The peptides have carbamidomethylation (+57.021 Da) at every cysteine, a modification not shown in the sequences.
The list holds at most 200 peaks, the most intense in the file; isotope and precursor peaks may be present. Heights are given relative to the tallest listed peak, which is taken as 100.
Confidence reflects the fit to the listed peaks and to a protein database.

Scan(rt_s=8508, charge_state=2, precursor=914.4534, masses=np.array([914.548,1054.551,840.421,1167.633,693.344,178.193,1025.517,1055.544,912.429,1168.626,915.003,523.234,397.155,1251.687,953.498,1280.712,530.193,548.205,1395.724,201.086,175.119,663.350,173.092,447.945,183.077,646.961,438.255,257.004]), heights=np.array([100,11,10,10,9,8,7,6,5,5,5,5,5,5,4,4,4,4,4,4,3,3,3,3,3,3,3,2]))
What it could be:
1. EAMTDIITLFGLSSN[+0.9840]SK - probable
Mods: deamidation on N15
Calculated mass: 1826.8972 Da
Matched intensity: 31%
Protein's organism: Homo sapiens
Peak identities:
mz,ion
173.092,a2
183.077,b2-H2O
201.086,b2
523.234,y5
530.193,b5-H2O
548.205,b5
693.344,y7
840.421,y8
953.498,y9
1054.551,y10
1167.633,y11
1280.712,y12
1395.724,y13

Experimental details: Sample: Homo sapiens. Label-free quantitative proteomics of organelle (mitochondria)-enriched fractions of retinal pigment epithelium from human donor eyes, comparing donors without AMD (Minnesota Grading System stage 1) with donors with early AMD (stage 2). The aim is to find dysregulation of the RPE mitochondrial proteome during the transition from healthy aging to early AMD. Sample conditions: material: retinal pigment epithelium, organelle-enriched fraction; clinical group: no AMD (Minnesota Grading System stage 1). Digestion: trypsin. Spectra were acquired on Orbitrap Fusion Lumos.